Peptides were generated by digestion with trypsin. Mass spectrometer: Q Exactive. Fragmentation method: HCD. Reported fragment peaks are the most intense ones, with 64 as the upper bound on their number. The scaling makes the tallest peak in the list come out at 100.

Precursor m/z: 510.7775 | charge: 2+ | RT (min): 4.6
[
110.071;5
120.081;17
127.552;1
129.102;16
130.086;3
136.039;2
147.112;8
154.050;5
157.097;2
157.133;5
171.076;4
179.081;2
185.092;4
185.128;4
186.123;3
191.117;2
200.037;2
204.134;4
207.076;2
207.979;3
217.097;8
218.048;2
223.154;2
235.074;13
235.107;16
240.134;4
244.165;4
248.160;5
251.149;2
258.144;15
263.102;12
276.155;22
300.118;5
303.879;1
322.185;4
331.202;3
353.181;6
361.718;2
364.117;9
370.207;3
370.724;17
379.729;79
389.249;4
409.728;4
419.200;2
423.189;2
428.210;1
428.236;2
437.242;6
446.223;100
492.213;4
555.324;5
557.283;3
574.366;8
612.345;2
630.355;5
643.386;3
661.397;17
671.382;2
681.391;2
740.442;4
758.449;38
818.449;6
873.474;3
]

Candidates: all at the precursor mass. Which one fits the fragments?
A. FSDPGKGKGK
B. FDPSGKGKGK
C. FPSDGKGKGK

Answer: B
Matched ions (b and y): 7 for A, 11 for B and 6 for C.

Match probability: 0.99
Peaks accounted for:
120.08	Imm-F
129.10	y1-H2O
130.09	y1-NH3
147.11	y1
157.10	int PS-CO
185.09	int PS
186.12	y2-H2O
204.13	y2
235.11	a2
263.10	b2
300.12	int DPS
331.20	y7^2
370.21	int PSGK
370.72	y8-H2O^2
379.73	y8^2
389.25	y4
428.24	y9-H2O^2
437.24	y9^2
555.32	int PSGKGK
574.37	y6
643.39	y7-H2O
661.40	y7
740.44	y8-H2O
758.45	y8
873.47	y9